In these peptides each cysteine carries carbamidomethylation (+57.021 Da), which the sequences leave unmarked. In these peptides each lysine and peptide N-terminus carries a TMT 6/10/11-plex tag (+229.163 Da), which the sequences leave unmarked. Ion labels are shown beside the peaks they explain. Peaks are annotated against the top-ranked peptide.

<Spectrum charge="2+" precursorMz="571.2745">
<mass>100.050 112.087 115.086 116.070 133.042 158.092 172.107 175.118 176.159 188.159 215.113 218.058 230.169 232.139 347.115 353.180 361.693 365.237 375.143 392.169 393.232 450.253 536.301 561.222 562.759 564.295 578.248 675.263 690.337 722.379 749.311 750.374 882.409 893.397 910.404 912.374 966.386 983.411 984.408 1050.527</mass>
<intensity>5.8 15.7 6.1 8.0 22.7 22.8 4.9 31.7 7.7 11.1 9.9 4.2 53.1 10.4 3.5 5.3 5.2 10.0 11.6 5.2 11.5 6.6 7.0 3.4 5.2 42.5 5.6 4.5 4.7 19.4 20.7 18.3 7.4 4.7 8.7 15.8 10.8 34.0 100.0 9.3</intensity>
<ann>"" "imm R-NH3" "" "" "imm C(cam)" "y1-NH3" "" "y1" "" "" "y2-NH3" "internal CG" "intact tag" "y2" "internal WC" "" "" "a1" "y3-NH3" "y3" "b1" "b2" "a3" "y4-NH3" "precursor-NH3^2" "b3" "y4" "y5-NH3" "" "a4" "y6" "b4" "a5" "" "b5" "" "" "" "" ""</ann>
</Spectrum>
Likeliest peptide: YGNWCGR - 0.99
Modified residues: only the fixed ones | Formula: C47[13C]4H73N14[15N]O13S | Monoisotopic mass: 1140.5338 Da | Intensity explained: 61% | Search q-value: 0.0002 | Order not shown by the fragments: none

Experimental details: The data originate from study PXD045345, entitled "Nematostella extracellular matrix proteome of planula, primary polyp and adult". The sample analysed here came from Nematostella vectensis. Conditions of this sample: material: decellularized mesoglea (extracellular matrix). Protein digestion was performed with trypsin. The measurements were made on Q Exactive.